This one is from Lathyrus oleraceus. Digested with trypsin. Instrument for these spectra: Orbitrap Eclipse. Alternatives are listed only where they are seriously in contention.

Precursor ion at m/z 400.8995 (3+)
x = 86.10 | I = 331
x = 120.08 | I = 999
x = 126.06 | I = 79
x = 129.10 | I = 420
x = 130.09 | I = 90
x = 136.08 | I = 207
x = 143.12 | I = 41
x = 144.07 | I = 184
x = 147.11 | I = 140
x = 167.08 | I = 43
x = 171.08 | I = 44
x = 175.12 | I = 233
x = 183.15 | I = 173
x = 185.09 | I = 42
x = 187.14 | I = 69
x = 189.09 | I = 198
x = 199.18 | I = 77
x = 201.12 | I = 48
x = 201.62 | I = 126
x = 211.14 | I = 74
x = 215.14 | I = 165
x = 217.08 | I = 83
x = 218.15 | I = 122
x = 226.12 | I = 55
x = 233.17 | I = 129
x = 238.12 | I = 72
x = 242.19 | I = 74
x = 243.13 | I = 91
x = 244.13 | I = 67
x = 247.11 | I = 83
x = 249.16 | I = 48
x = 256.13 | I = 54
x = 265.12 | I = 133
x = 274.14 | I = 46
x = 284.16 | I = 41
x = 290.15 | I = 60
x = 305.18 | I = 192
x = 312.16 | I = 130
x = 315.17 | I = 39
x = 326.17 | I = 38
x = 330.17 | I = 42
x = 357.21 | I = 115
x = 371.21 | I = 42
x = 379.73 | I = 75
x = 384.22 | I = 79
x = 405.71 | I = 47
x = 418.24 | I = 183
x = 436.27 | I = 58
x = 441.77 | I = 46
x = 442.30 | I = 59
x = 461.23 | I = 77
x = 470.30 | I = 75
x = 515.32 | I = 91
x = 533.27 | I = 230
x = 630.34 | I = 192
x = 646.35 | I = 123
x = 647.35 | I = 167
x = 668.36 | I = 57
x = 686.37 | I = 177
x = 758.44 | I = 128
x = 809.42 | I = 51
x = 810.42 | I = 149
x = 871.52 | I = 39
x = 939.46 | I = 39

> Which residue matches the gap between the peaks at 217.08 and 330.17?
The gap is 113.09, which matches leucine or isoleucine (L/I), residue mass 113.08.

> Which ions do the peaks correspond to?
147.11 -> y1 +K | 218.15 -> y2 +A | 305.18 -> y3 +S | 201.62 -> y4²⁺ +P | 515.32 -> y5 +I | 630.34 -> y6 +D | 758.44 -> y7 +K | 379.73 -> y7²⁺ | 871.52 -> y8 +L | 436.27 -> y8²⁺ | 217.08 -> b2 +DT | 330.17 -> b3 +I | 686.37 -> b6 +LKD | 129.10 -> y1-H2O | 130.09 -> y1-NH3 | 201.12 -> y2-NH3 | 384.22 -> y4-H2O | 249.16 -> y5-H2O²⁺ | 371.21 -> y7-NH3²⁺ | 312.16 -> b3-H2O | 668.36 -> b6-H2O | 189.09 -> a2 | 238.12 -> int(PSA-H2O) | 256.13 -> int(PSA) | 326.17 -> int(DIP) | 357.21 -> int(LKD) | 470.30 -> int(ILKD) | 86.10 -> imm L/I

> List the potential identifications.
DTILKDIPSAK
Assignment confidence: 99%
Lower-ranked matches: none
Probable second peptide in the scan: FLEYLDKDR, 3+, precursor 400.21. Ions: 175.12 -> y1 | 290.15 -> y2 | 418.24 -> y3 | 533.27 -> y4 | 646.35 -> y5 | 809.42 -> y6